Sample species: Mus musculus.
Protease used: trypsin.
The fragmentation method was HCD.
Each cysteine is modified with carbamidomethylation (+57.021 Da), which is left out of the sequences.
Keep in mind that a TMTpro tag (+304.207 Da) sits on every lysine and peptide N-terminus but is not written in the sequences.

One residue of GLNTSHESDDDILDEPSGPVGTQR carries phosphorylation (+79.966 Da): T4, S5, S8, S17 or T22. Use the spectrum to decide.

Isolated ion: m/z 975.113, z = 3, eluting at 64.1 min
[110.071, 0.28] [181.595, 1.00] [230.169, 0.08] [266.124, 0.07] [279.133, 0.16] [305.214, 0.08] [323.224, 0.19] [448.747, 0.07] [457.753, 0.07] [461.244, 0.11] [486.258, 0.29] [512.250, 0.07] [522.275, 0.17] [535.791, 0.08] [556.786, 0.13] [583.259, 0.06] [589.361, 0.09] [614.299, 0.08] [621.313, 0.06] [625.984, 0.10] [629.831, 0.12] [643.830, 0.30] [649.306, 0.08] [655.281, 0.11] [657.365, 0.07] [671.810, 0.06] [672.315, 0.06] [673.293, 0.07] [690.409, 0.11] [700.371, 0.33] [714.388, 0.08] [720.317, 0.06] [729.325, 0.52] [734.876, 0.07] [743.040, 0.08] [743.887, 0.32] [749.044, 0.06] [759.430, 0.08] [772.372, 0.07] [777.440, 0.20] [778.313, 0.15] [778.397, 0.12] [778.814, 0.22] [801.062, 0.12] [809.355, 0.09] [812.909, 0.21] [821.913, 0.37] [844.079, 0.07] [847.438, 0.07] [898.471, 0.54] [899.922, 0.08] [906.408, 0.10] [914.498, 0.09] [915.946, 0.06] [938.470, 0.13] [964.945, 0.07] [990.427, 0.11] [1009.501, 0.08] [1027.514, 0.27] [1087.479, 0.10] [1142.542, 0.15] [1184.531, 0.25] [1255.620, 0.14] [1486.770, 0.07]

GLNTSHES(ph)DDDILDEPSGPVGTQR, modified at S8. There is a fit between b(7)²⁺ at 522.275, b(5) at 777.440 and b(6) at 914.498 and S8, and none between b(7)²⁺ at 522.275, b(5) at 777.440 and b(6) at 914.498 and S5. Compatible with b(7)²⁺ at 522.275, b(4) at 690.409 and b(5) at 777.440: S8. Not compatible: T4. S8 accounts for y(9) at 898.471, y(10) at 1027.514 and y(11) at 1142.542, which S17 cannot do.

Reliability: confident
Peak assignments: 110.071 imm(H), 305.214 intact tag, 448.747 b(6)-H2O²⁺, 457.753 b(6)²⁺, 461.244 y(4), 522.275 b(7)²⁺, 556.786 b(8)-H3PO4²⁺, 589.361 b(3), 614.299 b(9)-H3PO4²⁺, 657.365 y(6), 671.810 b(10)-H3PO4²⁺, 672.315 b(10)-H3PO4²⁺ M+1, 690.409 b(4), 714.388 y(7), 729.325 b(11)-H3PO4²⁺, 759.430 b(5)-H2O, 777.440 b(5), 778.313 b(11)²⁺, 778.814 b(11)²⁺ M+1, 898.471 y(9), 899.922 b(14)-H3PO4²⁺, 914.498 b(6), 1009.501 y(10)-H2O, 1027.514 y(10), 1142.542 y(11), 1255.620 y(12)